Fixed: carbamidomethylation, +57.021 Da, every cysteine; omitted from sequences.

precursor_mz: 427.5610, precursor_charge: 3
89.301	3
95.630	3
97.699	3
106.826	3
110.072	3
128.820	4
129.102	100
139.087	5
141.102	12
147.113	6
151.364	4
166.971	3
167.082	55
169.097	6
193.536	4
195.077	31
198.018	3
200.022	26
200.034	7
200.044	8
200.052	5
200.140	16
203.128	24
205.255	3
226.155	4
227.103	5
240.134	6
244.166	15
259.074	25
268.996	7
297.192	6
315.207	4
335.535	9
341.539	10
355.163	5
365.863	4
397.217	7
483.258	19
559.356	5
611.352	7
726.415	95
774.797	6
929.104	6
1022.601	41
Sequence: (-17.03)-QM(+15.99)PAKPEQKPK - 0.90
PTMs: cyclisation to pyroglutamate on the N-terminus and oxidation on M2 | Molecular formula: C56H93N15O17S | Precursor error: +1.3 ppm | Explained intensity: 59% | Cleavages seen: 4 of 10 | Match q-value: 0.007 | Protein: GerMN domain-containing protein (TPHV1_150047, A0A0B7GW23) | Protein positions: 160-170 | Residues whose order the peaks leave open: Q1-M2, P3-K5, P6-K9
Peak identities:
147.11: y1
244.17: y2
726.42: y6
1022.60: y9
341.54: y9^3
259.07: b2
129.10: y1-H2O
226.16: y2-H2O
611.35: y5-H2O
195.08: b2-CH4SO
297.19: int PAK
355.16: int PEQ
483.26: int KPEQ

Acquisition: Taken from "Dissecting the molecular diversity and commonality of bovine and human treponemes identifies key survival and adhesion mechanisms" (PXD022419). Conditions of this sample: organism: Treponema phagedenis; material: cell pellet. Digestion of the proteins employed trypsin. MS instrument: Q Exactive.